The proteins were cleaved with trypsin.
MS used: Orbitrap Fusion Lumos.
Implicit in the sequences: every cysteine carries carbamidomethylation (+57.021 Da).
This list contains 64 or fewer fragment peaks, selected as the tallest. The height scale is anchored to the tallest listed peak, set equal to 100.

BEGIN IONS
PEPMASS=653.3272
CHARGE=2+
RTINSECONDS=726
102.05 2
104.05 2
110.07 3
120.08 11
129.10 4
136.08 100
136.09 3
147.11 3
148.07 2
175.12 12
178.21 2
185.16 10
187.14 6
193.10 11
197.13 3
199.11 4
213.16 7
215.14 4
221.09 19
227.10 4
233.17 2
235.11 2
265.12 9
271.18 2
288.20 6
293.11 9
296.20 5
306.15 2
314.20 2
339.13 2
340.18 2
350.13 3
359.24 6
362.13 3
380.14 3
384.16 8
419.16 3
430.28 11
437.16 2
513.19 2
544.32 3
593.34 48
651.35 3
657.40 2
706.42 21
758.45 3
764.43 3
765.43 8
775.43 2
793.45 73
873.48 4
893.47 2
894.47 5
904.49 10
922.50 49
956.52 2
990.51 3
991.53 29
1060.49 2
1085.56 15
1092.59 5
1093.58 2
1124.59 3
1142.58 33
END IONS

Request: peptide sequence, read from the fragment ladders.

Converting the precursor at m/z 653.3272 (2+) to neutral mass gives 1304.640 Da.

With water plus a proton (19.018) as the starting point, the y ladder from the C-terminus reads:
y1 175.12: +156.10 = R
y2 288.20: +113.08 = L/I
y3 359.24: +71.04 = A
y4 430.28: +71.04 = A
y5 593.34: +163.06 = Y
y6 706.42: +113.08 = L/I
y7 793.45: +87.03 = S
y8 922.50: +129.05 = E
y9 1085.56: +163.06 = Y
y10 1142.58: +57.02 = G
Beyond the last y ion, up to the whole peptide (MH+): 163.07 = Y

b series, N-terminal end first, starting from the mass of a proton (1.007):
b2 221.09: +220.08 = maybe G + Y; order not shown
b3 384.16: +163.07 = Y
b4 513.19: +129.03 = E

The assignment is YGYESIYAALR, and calculation gives its mass as 1304.640 Da. Caveat: nothing in these steps tells L from I.

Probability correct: 99%
Peak annotations: 102.05 [E immonium], 136.08 [Y immonium], 175.12 [y(1)], 193.10 [a(2)], 221.09 [b(2)], 235.11 [internal YA], 265.12 [internal YE-CO], 271.18 [y(2)-NH3], 288.20 [y(2)], 293.11 [internal YE], 306.15 [internal YAA], 350.13 [internal GYE], 359.24 [y(3)], 362.13 [internal YES-H2O], 380.14 [internal YES], 384.16 [b(3)], 430.28 [y(4)], 437.16 [internal GYES], 513.19 [b(4)], 593.34 [y(5)], 706.42 [y(6)], 793.45 [y(7)], 904.49 [y(8)-H2O], 922.50 [y(8)], 1085.56 [y(9)], 1142.58 [y(10)]